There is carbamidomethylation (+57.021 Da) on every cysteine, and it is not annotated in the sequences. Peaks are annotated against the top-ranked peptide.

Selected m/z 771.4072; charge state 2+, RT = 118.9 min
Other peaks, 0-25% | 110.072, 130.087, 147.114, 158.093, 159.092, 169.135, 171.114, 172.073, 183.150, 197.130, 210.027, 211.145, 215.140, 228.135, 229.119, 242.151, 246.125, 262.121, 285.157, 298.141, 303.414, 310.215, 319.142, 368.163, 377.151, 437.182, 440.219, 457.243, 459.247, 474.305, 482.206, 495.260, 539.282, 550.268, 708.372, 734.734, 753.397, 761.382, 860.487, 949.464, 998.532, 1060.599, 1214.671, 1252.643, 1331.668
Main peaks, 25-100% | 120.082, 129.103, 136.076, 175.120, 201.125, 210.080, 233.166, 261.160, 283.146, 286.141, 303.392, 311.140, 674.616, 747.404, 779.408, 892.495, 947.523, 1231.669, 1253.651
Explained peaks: y1 +R = 175.12, y4 +VSL = 474.31, y7 +GTD = 747.40, y8 +L = 860.49, y9 +S = 947.52, y10 +I = 1060.60, y12 +GN = 1231.67, b2 +YF = 311.14, b3 +G = 368.16, b4 +N = 482.21, y1-17 = 158.09, a2 = 283.15, int GNI = 285.16, int FGN = 319.14, imm F = 120.08, imm Y = 136.08
First choice: YFGNISLGTDVSLR
Assignment confidence: almost certain
Lower-ranked matches: none
Chemical formula: C69H108N18O22
Backbone bonds with an ion: 8 of 13
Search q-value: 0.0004
Protein: NADPH:adrenodoxin oxidoreductase, mitochondrial (dare, Q9V3T9)
Position in protein: 99-112
Organism: Drosophila melanogaster
Precursor neutral mass: 1540.800 Da

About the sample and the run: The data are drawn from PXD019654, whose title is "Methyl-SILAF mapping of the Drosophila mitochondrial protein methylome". Species sampled: Drosophila melanogaster. Digested with trypsin. Ions fragmented via HCD.